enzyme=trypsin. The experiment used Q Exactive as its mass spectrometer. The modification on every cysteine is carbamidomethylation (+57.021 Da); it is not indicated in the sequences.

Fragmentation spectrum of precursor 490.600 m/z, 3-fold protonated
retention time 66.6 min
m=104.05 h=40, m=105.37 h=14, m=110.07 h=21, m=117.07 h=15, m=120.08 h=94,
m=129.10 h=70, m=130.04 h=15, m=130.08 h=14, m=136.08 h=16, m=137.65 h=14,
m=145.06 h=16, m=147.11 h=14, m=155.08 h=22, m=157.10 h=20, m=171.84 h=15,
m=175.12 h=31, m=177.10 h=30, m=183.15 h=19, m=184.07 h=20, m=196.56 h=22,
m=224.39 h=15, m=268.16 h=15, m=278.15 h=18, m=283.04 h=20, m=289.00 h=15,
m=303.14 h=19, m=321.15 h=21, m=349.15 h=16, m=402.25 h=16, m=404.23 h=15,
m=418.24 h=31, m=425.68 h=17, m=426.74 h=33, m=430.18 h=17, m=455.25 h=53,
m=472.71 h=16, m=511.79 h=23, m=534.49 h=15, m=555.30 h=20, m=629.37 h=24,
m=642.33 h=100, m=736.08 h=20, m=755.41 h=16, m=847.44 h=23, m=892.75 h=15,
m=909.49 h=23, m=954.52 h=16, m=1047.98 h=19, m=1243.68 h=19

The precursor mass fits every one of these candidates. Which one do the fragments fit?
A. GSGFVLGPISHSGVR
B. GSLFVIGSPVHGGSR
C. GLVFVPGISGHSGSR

Answer: A

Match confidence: 99%
Fragment matches:
- 110.07: immonium H
- 117.07: a2
- 120.08: immonium F
- 129.10: int GV-28
- 145.06: b2
- 155.08: int GP
- 157.10: int GV
- 175.12: y1
- 184.07: b3-18
- 268.16: int LGP
- 278.15: y5^2
- 321.15: a4
- 349.15: b4
- 418.24: y4
- 426.74: y8^2
- 455.25: y9^2
- 511.79: y10^2
- 555.30: y5
- 642.33: y6
- 755.41: y7
- 909.49: y9